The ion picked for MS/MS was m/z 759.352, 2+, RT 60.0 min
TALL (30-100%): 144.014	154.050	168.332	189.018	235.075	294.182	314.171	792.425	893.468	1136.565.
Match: SM[Oxidation]FDQTQIQEFK - fairly high
Mods: oxidation on M2
Monoisotopic mass: 1516.6868 Da
Share of listed intensity explained: 63%
Cleavages seen: 5 of 11
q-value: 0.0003
Protein: Myosin regulatory light chain 11 (Myl11, P97457)
Cleavage: one end was not made by the enzyme
Assignments: y2+ +FK = 294.182 | y6+ = 792.425 | y7+ +T = 893.468 | y9+ +DQ = 1136.565 | b2+ +SM[Oxidation] = 235.075

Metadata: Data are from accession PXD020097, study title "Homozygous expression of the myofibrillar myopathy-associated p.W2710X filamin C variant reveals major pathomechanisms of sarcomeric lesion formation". Species sampled: Mus musculus. Experimental condition: material: soleus muscle fiber sarcoplasm, laser-microdissected; extract: tryptic digest. Digestion enzyme: trypsin. For these measurements the instrument was Q Exactive.